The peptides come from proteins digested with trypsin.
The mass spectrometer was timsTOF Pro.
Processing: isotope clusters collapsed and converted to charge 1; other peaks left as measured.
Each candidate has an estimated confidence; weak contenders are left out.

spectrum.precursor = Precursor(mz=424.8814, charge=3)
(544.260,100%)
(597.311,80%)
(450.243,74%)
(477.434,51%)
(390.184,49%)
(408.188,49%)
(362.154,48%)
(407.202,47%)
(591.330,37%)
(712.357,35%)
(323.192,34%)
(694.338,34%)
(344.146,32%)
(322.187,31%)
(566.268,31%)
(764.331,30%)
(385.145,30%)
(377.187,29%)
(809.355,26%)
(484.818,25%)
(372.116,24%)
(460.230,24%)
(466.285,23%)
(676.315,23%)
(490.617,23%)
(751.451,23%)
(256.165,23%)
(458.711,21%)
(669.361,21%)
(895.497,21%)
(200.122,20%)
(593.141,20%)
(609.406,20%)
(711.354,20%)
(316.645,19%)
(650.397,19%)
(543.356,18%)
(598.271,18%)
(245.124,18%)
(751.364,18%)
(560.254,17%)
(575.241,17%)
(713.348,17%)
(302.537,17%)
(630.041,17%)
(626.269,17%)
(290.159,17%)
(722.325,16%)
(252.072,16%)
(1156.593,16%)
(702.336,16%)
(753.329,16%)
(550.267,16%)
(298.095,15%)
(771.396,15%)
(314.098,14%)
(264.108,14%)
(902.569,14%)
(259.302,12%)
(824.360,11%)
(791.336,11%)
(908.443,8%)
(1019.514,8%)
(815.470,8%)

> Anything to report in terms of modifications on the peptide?
Modifications to report: none.

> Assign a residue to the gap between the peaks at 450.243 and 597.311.
The two peaks differ by 147.068; this matches phenylalanine (F), residue mass 147.068.

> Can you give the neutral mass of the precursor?
Evaluating 3 × (m/z − 1.00728) gives 1271.622 Da.

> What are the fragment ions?
y2 +FR (322.187), y3 +Q (450.243), y4 +F (597.311), y5 +N (711.354), b3 +SHH (362.154), b6 +LSN (676.315), b3-H2O (344.146), b5-H2O (544.260)

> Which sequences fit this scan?
SHHLSNFQFR (high)

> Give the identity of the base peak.
Peak m/z 544.260 -> b5-H2O: the first 5 residues (SHHLS), charge 1+ after loss of water.

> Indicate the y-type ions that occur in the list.
y2, y3, y4 and y5.